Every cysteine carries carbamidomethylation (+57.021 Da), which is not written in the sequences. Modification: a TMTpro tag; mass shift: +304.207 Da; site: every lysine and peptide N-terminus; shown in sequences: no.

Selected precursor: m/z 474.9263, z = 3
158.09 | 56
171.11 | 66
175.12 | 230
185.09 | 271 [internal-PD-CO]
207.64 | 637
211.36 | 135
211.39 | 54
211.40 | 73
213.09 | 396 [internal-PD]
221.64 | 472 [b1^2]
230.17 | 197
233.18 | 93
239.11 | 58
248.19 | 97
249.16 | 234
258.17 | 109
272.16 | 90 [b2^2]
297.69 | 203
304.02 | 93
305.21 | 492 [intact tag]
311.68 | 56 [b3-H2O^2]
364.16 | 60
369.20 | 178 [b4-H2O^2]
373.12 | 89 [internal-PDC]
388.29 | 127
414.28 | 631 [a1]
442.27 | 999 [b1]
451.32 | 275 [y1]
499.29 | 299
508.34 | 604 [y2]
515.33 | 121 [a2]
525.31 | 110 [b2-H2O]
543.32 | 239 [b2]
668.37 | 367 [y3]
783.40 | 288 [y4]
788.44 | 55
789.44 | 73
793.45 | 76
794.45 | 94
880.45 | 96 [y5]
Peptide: HTPDCGK - firm, 99%
Modifications: only the fixed ones | Theoretical neutral mass: 1421.7582 Da | Intensity explained: 65% | Precursor neutral mass: 1421.757 Da | Termini: one end was not made by the enzyme | Residues whose order the peaks leave open: none

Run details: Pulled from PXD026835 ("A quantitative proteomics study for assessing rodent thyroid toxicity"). Material from Rattus norvegicus was analysed. Sample conditions: strain: Wistar (RjHan:WI), male; material: liver; fraction: 2. Proteins were subjected to digestion with trypsin. Recorded with HCD fragmentation (instrument: Q Exactive HF).